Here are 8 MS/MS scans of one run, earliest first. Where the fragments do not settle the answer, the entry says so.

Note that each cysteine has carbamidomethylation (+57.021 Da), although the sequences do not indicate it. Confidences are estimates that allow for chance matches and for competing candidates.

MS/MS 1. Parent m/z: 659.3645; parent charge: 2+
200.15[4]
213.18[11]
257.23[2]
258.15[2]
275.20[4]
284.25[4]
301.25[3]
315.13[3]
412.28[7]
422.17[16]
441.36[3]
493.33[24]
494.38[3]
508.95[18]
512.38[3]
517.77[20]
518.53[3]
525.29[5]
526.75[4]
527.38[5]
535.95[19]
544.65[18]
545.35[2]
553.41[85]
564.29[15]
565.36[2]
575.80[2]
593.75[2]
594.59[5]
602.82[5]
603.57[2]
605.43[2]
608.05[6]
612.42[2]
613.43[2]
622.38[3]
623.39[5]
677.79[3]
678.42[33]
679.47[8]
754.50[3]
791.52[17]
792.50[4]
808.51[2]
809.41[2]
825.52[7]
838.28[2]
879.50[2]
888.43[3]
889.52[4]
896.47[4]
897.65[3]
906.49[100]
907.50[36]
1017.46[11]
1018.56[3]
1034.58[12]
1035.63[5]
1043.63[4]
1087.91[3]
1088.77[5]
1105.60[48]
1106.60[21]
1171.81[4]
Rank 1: LVAQN[Deamidated]LNAAFQK, probability 98%
Modifications: deamidation on N5
Error: +4.2 ppm
Explained intensity: 81%
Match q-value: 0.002
Precursor neutral mass: 1316.714 Da
Fragment assignments:
200.15[4] <none>
213.18[11] <b2>
257.23[2] <y2-H2O>
258.15[2] <y2-NH3>
275.20[4] <y2>
284.25[4] <b3>
301.25[3] <none>
315.13[3] <none>
412.28[7] <b4>
422.17[16] <y3>
441.36[3] <none>
493.33[24] <y4>
494.38[3] <y4 13C>
508.95[18] <none>
512.38[3] <none>
517.77[20] <y9 2+>
518.53[3] <none>
525.29[5] <none>
526.75[4] <none>
527.38[5] <b5>
535.95[19] <none>
544.65[18] <none>
545.35[2] <none>
553.41[85] <y10 2+>
564.29[15] <y5>
565.36[2] <y5 13C>
575.80[2] <none>
593.75[2] <none>
594.59[5] <none>
602.82[5] <y11 2+>
603.57[2] <none>
605.43[2] <none>
608.05[6] <none>
612.42[2] <a6>
613.43[2] <none>
622.38[3] <b6-H2O>
623.39[5] <b6-NH3>
677.79[3] <none>
678.42[33] <y6>
679.47[8] <y6 13C>
754.50[3] <b7>
791.52[17] <y7>
792.50[4] <y7 13C>
808.51[2] <b8-NH3>
809.41[2] <none>
825.52[7] <b8>
838.28[2] <none>
879.50[2] <b9-NH3>
888.43[3] <none>
889.52[4] <y8-NH3>
896.47[4] <b9>
897.65[3] <b9 13C>
906.49[100] <y8>
907.50[36] <y8 13C>
1017.46[11] <y9-NH3>
1018.56[3] <y9-NH3 13C>
1034.58[12] <y9>
1035.63[5] <y9 13C>
1043.63[4] <b10>
1087.91[3] <none>
1088.77[5] <none>
1105.60[48] <y10>
1106.60[21] <y10 13C>
1171.81[4] <none>

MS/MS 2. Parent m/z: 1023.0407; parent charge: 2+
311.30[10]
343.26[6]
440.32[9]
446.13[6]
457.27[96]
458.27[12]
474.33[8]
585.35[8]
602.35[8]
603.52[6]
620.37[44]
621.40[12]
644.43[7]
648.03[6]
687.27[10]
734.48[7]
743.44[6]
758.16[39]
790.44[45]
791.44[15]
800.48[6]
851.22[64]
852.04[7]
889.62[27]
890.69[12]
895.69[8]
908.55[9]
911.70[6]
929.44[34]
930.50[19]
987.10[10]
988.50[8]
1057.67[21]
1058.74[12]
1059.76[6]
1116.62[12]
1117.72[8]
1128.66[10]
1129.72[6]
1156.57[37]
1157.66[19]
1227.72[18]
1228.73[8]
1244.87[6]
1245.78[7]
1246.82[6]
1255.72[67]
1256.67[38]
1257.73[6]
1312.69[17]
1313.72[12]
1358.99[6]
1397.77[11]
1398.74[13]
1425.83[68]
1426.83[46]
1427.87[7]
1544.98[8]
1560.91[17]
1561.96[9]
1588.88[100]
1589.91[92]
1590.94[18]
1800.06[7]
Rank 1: TQDADRIEQVVGLYPNVK, probability 99%
Modifications: none
Error: +3.9 ppm
Explained intensity: 86%
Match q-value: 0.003
Precursor neutral mass: 2044.067 Da
Fragment assignments:
311.30[10] <none>
343.26[6] <y3-NH3>
440.32[9] <y4-NH3>
446.13[6] <none>
457.27[96] <y4>
458.27[12] <y4 13C>
474.33[8] <none>
585.35[8] <none>
602.35[8] <y5-H2O>
603.52[6] <none>
620.37[44] <y5>
621.40[12] <y5 13C>
644.43[7] <none>
648.03[6] <none>
687.27[10] <b6>
734.48[7] <none>
743.44[6] <none>
758.16[39] <y13 2+>
790.44[45] <y7>
791.44[15] <y7 13C>
800.48[6] <b7>
851.22[64] <y15 2+>
852.04[7] <none>
889.62[27] <y8>
890.69[12] <y8 13C>
895.69[8] <none>
908.55[9] <y16 2+>
911.70[6] <none>
929.44[34] <b8>
930.50[19] <b8 13C>
987.10[10] <none>
988.50[8] <y9>
1057.67[21] <b9>
1058.74[12] <b9 13C>
1059.76[6] <none>
1116.62[12] <y10>
1117.72[8] <y10 13C>
1128.66[10] <a10>
1129.72[6] <none>
1156.57[37] <b10>
1157.66[19] <b10 13C>
1227.72[18] <y11-H2O>
1228.73[8] <none>
1244.87[6] <none>
1245.78[7] <y11>
1246.82[6] <y11 13C>
1255.72[67] <b11>
1256.67[38] <b11 13C>
1257.73[6] <none>
1312.69[17] <b12>
1313.72[12] <b12 13C>
1358.99[6] <y12>
1397.77[11] <a13>
1398.74[13] <none>
1425.83[68] <b13>
1426.83[46] <b13 13C>
1427.87[7] <none>
1544.98[8] <none>
1560.91[17] <a14>
1561.96[9] <none>
1588.88[100] <b14>
1589.91[92] <b14 13C>
1590.94[18] <none>
1800.06[7] <b16>

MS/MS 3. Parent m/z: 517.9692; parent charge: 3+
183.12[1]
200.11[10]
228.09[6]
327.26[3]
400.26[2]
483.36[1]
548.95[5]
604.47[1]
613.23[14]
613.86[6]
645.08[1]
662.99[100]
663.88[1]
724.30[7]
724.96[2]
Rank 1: NIVQ[Deamidated]VIQQLDKPR, probability 45% / NIVQVIQ[Deamidated]QLDKPR, probability 20% / NIVQVIQQ[Deamidated]LDKPR, probability 20%
The doubt is over which residue is modified.
Precursor neutral mass: 1550.886 Da
Fragment assignments for the leading candidate:
183.12[1] <none>
200.11[10] <a2>
228.09[6] <b2>
327.26[3] <b3>
400.26[2] <y3>
483.36[1] <none>
548.95[5] <y9 2+>
604.47[1] <none>
613.23[14] <y10 2+>
613.86[6] <none>
645.08[1] <none>
662.99[100] <y11 2+>
663.88[1] <none>
724.30[7] <none>
724.96[2] <none>

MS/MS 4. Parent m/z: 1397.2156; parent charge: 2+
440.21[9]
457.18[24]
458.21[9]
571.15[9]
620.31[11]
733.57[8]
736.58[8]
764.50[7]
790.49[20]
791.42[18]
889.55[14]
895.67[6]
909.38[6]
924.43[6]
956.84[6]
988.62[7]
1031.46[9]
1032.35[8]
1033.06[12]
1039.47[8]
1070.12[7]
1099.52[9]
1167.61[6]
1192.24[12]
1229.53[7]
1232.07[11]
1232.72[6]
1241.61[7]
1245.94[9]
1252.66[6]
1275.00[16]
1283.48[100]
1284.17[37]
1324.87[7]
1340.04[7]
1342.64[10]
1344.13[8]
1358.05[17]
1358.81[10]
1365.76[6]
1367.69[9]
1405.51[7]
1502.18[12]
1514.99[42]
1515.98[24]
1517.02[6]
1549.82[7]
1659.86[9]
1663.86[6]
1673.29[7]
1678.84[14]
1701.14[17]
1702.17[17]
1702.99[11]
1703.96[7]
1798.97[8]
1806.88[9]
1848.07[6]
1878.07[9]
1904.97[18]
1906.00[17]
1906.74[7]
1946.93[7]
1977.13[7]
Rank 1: LDGQAYTTQDADRIEQVVGLYPNVK, probability 99%
Modifications: none
Error: +6.6 ppm
Explained intensity: 47%
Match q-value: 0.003
Precursor neutral mass: 2792.417 Da
Fragment assignments:
440.21[9] <y4-NH3>
457.18[24] <y4>
458.21[9] <y4 13C>
571.15[9] <none>
620.31[11] <y5 or a6>
733.57[8] <y6>
736.58[8] <none>
764.50[7] <none>
790.49[20] <y7>
791.42[18] <none>
889.55[14] <y8>
895.67[6] <none>
909.38[6] <none>
924.43[6] <none>
956.84[6] <none>
988.62[7] <y9>
1031.46[9] <none>
1032.35[8] <none>
1033.06[12] <none>
1039.47[8] <none>
1070.12[7] <none>
1099.52[9] <y10-NH3>
1167.61[6] <none>
1192.24[12] <none>
1229.53[7] <none>
1232.07[11] <none>
1232.72[6] <none>
1241.61[7] <none>
1245.94[9] <y11 or y22-H2O 2+>
1252.66[6] <none>
1275.00[16] <none>
1283.48[100] <y23 2+>
1284.17[37] <none>
1324.87[7] <none>
1340.04[7] <none>
1342.64[10] <none>
1344.13[8] <none>
1358.05[17] <none>
1358.81[10] <none>
1365.76[6] <none>
1367.69[9] <none>
1405.51[7] <none>
1502.18[12] <none>
1514.99[42] <y13>
1515.98[24] <y13 13C>
1517.02[6] <none>
1549.82[7] <none>
1659.86[9] <b15-H2O>
1663.86[6] <none>
1673.29[7] <none>
1678.84[14] <none>
1701.14[17] <y15>
1702.17[17] <y15 13C>
1702.99[11] <none>
1703.96[7] <none>
1798.97[8] <y16-NH3>
1806.88[9] <none>
1848.07[6] <none>
1878.07[9] <none>
1904.97[18] <b17>
1906.00[17] <b17 13C>
1906.74[7] <none>
1946.93[7] <none>
1977.13[7] <none>

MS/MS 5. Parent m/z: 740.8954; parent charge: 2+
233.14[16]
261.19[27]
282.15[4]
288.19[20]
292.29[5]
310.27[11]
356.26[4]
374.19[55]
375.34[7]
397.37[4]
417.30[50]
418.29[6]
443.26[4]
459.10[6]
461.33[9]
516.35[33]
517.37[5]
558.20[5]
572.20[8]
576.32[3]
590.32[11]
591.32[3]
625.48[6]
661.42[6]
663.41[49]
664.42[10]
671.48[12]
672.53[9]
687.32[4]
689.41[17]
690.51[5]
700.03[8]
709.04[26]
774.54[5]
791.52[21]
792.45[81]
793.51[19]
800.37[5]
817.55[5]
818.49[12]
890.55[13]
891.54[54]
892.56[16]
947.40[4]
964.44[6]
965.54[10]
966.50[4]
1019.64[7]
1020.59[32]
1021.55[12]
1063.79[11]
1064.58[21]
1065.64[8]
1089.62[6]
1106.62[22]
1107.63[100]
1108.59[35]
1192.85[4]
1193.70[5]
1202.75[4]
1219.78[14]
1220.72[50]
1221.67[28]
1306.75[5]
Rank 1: M[Oxidation]ILSEVQ[Deamidated]FVEIR, probability 99%
Modifications: oxidation on M1 and deamidation on Q7
Error: +8.1 ppm
Explained intensity: 82%
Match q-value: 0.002
Precursor neutral mass: 1479.776 Da
Fragment assignments:
233.14[16] <a2>
261.19[27] <b2>
282.15[4] <none>
288.19[20] <y2>
292.29[5] <none>
310.27[11] <none>
356.26[4] <b3-H2O>
374.19[55] <b3>
375.34[7] <b3 13C>
397.37[4] <none>
417.30[50] <y3>
418.29[6] <y3 13C>
443.26[4] <b4-H2O>
459.10[6] <none>
461.33[9] <b4>
516.35[33] <y4>
517.37[5] <y4 13C>
558.20[5] <none>
572.20[8] <b5-H2O>
576.32[3] <none>
590.32[11] <b5>
591.32[3] <b5 13C>
625.48[6] <none>
661.42[6] <a6>
663.41[49] <y5>
664.42[10] <y5 13C>
671.48[12] <b6-H2O>
672.53[9] <none>
687.32[4] <none>
689.41[17] <b6>
690.51[5] <b6 13C>
700.03[8] <none>
709.04[26] <none>
774.54[5] <y6-H2O>
791.52[21] <none>
792.45[81] <y6>
793.51[19] <y6 13C>
800.37[5] <b7-H2O>
817.55[5] <none>
818.49[12] <b7>
890.55[13] <none>
891.54[54] <y7>
892.56[16] <y7 13C>
947.40[4] <b8-H2O>
964.44[6] <none>
965.54[10] <b8>
966.50[4] <b8 13C>
1019.64[7] <none>
1020.59[32] <y8>
1021.55[12] <y8 13C>
1063.79[11] <none>
1064.58[21] <b9>
1065.64[8] <b9 13C>
1089.62[6] <y9-H2O>
1106.62[22] <none>
1107.63[100] <y9>
1108.59[35] <y9 13C>
1192.85[4] <none>
1193.70[5] <b10>
1202.75[4] <y10-H2O>
1219.78[14] <none>
1220.72[50] <y10>
1221.67[28] <y10 13C>
1306.75[5] <b11>

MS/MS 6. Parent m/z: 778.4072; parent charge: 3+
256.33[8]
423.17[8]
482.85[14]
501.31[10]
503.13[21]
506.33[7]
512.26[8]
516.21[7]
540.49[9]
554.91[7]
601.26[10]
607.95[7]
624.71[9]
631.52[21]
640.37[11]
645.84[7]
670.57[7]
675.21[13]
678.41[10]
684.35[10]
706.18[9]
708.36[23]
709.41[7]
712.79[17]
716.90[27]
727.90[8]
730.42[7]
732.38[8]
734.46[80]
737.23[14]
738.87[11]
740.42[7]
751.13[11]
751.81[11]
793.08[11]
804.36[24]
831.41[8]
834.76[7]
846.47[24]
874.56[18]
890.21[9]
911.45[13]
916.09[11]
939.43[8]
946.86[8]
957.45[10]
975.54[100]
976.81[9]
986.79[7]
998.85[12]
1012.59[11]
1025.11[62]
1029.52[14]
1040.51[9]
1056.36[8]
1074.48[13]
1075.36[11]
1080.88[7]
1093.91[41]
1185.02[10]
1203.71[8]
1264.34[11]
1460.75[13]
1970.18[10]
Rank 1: ANVVGATIFLEGSVESQQDLQK, probability 99%
Modifications: none
Error: +3.7 ppm
Explained intensity: 44%
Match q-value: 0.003
Precursor neutral mass: 2332.200 Da
Fragment assignments:
256.33[8] <none>
423.17[8] <b5-H2O>
482.85[14] <none>
501.31[10] <none>
503.13[21] <y4>
506.33[7] <none>
512.26[8] <b6>
516.21[7] <none>
540.49[9] <none>
554.91[7] <none>
601.26[10] <none>
607.95[7] <none>
624.71[9] <none>
631.52[21] <y5>
640.37[11] <none>
645.84[7] <none>
670.57[7] <none>
675.21[13] <none>
678.41[10] <none>
684.35[10] <none>
706.18[9] <none>
708.36[23] <b8-H2O>
709.41[7] <none>
712.79[17] <none>
716.90[27] <none>
727.90[8] <none>
730.42[7] <none>
732.38[8] <none>
734.46[80] <none>
737.23[14] <none>
738.87[11] <none>
740.42[7] <none>
751.13[11] <none>
751.81[11] <none>
793.08[11] <none>
804.36[24] <y14 2+>
831.41[8] <none>
834.76[7] <none>
846.47[24] <y7>
874.56[18] <none>
890.21[9] <none>
911.45[13] <y16 2+>
916.09[11] <b18 2+>
939.43[8] <none>
946.86[8] <y17 2+>
957.45[10] <y8-H2O>
975.54[100] <y8>
976.81[9] <none>
986.79[7] <b10>
998.85[12] <none>
1012.59[11] <none>
1025.11[62] <y19 2+>
1029.52[14] <none>
1040.51[9] <none>
1056.36[8] <none>
1074.48[13] <y9>
1075.36[11] <y9 13C>
1080.88[7] <none>
1093.91[41] <b21 2+>
1185.02[10] <none>
1203.71[8] <none>
1264.34[11] <none>
1460.75[13] <y13>
1970.18[10] <none>

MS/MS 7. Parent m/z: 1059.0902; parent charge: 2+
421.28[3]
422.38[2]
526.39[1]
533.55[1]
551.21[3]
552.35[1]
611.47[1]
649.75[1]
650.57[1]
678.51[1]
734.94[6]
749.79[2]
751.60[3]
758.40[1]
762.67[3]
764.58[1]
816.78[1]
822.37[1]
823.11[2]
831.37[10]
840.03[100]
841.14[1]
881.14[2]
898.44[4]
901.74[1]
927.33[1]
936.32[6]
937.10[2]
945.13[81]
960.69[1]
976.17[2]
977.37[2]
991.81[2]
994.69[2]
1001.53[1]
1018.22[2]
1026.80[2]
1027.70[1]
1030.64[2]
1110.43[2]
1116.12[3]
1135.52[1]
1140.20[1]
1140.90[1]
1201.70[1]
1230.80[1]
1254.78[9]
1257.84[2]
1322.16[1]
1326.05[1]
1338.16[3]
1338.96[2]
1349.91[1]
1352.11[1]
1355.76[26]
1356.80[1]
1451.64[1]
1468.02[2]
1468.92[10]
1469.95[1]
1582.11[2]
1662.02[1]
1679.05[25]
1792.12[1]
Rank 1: EVPIPLITNNQFTVEFKK, probability 99%
Modifications: none
Error: +4.3 ppm
Explained intensity: 82%
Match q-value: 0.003
Precursor neutral mass: 2116.166 Da
Fragment assignments:
421.28[3] <b4-H2O>
422.38[2] <none>
526.39[1] <none>
533.55[1] <none>
551.21[3] <y4>
552.35[1] <y4 13C>
611.47[1] <none>
649.75[1] <none>
650.57[1] <none>
678.51[1] <none>
734.94[6] <y12 2+>
749.79[2] <none>
751.60[3] <y6>
758.40[1] <none>
762.67[3] <b7>
764.58[1] <none>
816.78[1] <none>
822.37[1] <none>
823.11[2] <none>
831.37[10] <y14-H2O 2+>
840.03[100] <y14 2+>
841.14[1] <none>
881.14[2] <none>
898.44[4] <y7>
901.74[1] <none>
927.33[1] <none>
936.32[6] <y16-H2O 2+>
937.10[2] <none>
945.13[81] <y16 2+>
960.69[1] <none>
976.17[2] <none>
977.37[2] <none>
991.81[2] <none>
994.69[2] <y17 2+>
1001.53[1] <none>
1018.22[2] <none>
1026.80[2] <y8>
1027.70[1] <y8 13C>
1030.64[2] <none>
1110.43[2] <none>
1116.12[3] <none>
1135.52[1] <none>
1140.20[1] <none>
1140.90[1] <none>
1201.70[1] <none>
1230.80[1] <none>
1254.78[9] <y10>
1257.84[2] <none>
1322.16[1] <none>
1326.05[1] <none>
1338.16[3] <none>
1338.96[2] <none>
1349.91[1] <none>
1352.11[1] <none>
1355.76[26] <y11>
1356.80[1] <y11 13C>
1451.64[1] <none>
1468.02[2] <none>
1468.92[10] <y12>
1469.95[1] <y12 13C>
1582.11[2] <none>
1662.02[1] <none>
1679.05[25] <y14>
1792.12[1] <none>

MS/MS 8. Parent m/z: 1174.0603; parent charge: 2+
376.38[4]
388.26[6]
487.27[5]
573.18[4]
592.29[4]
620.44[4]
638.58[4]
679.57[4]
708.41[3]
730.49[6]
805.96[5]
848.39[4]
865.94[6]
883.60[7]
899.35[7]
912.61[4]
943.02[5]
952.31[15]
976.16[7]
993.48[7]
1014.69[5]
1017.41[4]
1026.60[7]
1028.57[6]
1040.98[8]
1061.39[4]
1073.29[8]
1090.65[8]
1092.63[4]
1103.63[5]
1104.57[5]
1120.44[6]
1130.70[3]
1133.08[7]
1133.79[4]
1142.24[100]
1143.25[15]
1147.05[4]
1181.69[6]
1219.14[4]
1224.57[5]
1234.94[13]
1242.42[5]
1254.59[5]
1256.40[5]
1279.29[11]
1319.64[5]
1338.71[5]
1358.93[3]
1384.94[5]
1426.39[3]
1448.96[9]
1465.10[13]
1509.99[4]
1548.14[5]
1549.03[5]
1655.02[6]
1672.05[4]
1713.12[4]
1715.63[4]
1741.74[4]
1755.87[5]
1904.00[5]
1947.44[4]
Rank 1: SDLEM[Dioxidation]QYETLQEELM[Oxidation]ALKK, probability 90%
Modifications: dioxidation on M5 and oxidation on M15
Error: +3.8 ppm
Explained intensity: 16%
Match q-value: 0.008
Precursor neutral mass: 2346.106 Da
Fragment assignments:
376.38[4] <none>
388.26[6] <y3>
487.27[5] <none>
573.18[4] <none>
592.29[4] <none>
620.44[4] <none>
638.58[4] <none>
679.57[4] <none>
708.41[3] <a6>
730.49[6] <none>
805.96[5] <none>
848.39[4] <y7>
865.94[6] <none>
883.60[7] <none>
899.35[7] <b7>
912.61[4] <none>
943.02[5] <none>
952.31[15] <y15 2+>
976.16[7] <none>
993.48[7] <none>
1014.69[5] <none>
1017.41[4] <none>
1026.60[7] <none>
1028.57[6] <b8>
1040.98[8] <none>
1061.39[4] <none>
1073.29[8] <y17 2+>
1090.65[8] <none>
1092.63[4] <none>
1103.63[5] <none>
1104.57[5] <none>
1120.44[6] <none>
1130.70[3] <y18 2+>
1133.08[7] <none>
1133.79[4] <none>
1142.24[100] <none>
1143.25[15] <none>
1147.05[4] <none>
1181.69[6] <none>
1219.14[4] <none>
1224.57[5] <b10-H2O>
1234.94[13] <none>
1242.42[5] <b10>
1254.59[5] <none>
1256.40[5] <none>
1279.29[11] <none>
1319.64[5] <none>
1338.71[5] <none>
1358.93[3] <none>
1384.94[5] <none>
1426.39[3] <none>
1448.96[9] <y12>
1465.10[13] <none>
1509.99[4] <none>
1548.14[5] <none>
1549.03[5] <none>
1655.02[6] <none>
1672.05[4] <none>
1713.12[4] <none>
1715.63[4] <none>
1741.74[4] <b14>
1755.87[5] <none>
1904.00[5] <none>
1947.44[4] <none>

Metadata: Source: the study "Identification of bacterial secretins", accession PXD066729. The study identifies the proteins forming slime-secreting nozzle structures in gliding myxobacteria and cyanobacteria. Nozzle-enriched fractions from cell envelopes of Myxococcus xanthus and several filamentous cyanobacteria were purified by density gradients and analysed by mass spectrometry to identify PilQ/GspD family secretins. Cell envelopes isolated by mechanical breakage and differential centrifugation, Triton X-100 autolysis, ultracentrifugation, CsCl and sucrose gradients; nozzle-enriched fractions or SDS-PAGE bands trypsin-digested; label-free LC-MS/MS on Orbitrap Elite. The sample: organism: Myxococcus xanthus; strain: DK1622; material: cell envelope. Enzyme used for proteolysis: trypsin. Precursors were fragmented using CID; instrument: LTQ Orbitrap Elite. Fragment m/z values are accurate only to about 0.5.